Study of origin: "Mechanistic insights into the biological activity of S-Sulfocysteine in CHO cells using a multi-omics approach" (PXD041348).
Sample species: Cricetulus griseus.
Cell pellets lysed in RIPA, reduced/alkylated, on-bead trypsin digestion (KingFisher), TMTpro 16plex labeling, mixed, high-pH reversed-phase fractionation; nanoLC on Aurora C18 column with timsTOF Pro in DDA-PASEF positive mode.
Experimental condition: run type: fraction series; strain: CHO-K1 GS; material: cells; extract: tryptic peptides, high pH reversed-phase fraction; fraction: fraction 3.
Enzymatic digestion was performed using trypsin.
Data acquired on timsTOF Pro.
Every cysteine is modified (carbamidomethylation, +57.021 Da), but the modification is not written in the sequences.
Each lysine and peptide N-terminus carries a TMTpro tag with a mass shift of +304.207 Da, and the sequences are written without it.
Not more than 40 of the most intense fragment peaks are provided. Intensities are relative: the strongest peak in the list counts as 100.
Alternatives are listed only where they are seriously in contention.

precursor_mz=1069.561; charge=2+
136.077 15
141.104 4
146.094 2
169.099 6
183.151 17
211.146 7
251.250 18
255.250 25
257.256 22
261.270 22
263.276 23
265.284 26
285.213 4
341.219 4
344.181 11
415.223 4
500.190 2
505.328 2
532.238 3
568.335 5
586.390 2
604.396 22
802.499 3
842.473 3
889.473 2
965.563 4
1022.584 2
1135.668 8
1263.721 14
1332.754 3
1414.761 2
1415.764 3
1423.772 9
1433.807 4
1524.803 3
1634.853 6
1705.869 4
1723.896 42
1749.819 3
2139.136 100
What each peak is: 1723.90 = b13; 604.40 = b3; 136.08 = imm(Y); 1263.72 = b9; 344.18 = y3; 1135.67 = b8; 1634.85 = b12-18; 965.56 = b6; 415.22 = y4; 802.50 = b5; 1524.80 = b11; 1022.58 = b7; 505.33 = b2; 586.39 = b3-18
Proposed sequence: LSVPTYGLQCTQAAPLD
Conf.: near certain, 99%
PTMs: only the fixed ones
Formula: C88[13C]7H153N21[15N]2O30S
Monoisotopic mass: 2137.1050 Da
Protein match: Fatty acid synthase (Fasn, G3GXD7)
Location: 2256-2272
Protein's organism: Cricetulus griseus
Measured neutral mass: 2137.107 Da
Order not fixed by the main ion series: L1-S2, P4-T5, C10-T11, Q12-A13, P15-D17